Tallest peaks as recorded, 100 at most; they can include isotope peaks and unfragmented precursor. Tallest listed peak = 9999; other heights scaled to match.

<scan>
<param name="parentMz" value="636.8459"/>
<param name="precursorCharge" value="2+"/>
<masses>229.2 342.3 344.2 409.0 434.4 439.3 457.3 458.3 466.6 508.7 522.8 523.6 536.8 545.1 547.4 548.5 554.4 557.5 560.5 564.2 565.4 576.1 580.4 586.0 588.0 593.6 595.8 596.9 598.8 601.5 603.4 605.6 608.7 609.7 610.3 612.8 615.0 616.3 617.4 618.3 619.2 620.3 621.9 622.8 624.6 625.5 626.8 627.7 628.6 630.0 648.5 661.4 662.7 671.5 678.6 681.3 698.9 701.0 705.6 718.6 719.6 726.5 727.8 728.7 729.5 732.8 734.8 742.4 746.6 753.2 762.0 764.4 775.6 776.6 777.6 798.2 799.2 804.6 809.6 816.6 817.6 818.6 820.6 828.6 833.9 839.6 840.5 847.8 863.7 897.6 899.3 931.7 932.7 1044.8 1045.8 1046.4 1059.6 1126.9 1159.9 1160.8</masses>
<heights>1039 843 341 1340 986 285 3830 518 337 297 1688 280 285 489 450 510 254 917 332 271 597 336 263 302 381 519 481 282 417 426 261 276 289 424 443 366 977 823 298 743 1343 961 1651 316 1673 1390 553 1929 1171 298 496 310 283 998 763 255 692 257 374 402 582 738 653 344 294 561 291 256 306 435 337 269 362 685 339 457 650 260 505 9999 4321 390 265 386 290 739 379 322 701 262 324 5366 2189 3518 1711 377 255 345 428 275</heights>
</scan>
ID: LDIDPATITWK
P(correct): 0.99
Modifications: none
Chemical formula: C59H93N13O18
Calculated mass: 1271.6762 Da
Matched intensity: 52%
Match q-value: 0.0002
Order taken from the database: L1-D2, T9-K11
Fragment assignments: 434.4 y3, 547.4 y4, 648.5 y5, 719.6 y6, 816.6 y7, 409.0 y7 2+, 931.7 y8, 1044.8 y9, 522.8 y9 2+, 229.2 b2, 342.3 b3, 457.3 b4, 554.4 b5, 625.5 b6, 726.5 b7, 839.6 b8, 439.3 b4-H2O, 458.3 b4 isotope, 817.6 y7 isotope, 840.5 b8 isotope, 932.7 y8 isotope, 1045.8 y9 isotope

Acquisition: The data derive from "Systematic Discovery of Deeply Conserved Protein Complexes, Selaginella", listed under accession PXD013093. The analysed material came from Selaginella moellendorffii. Proteins were digested with trypsin. The measurements were made on Orbitrap Fusion Lumos. The fragment scans are low resolution (about ±0.5 m/z).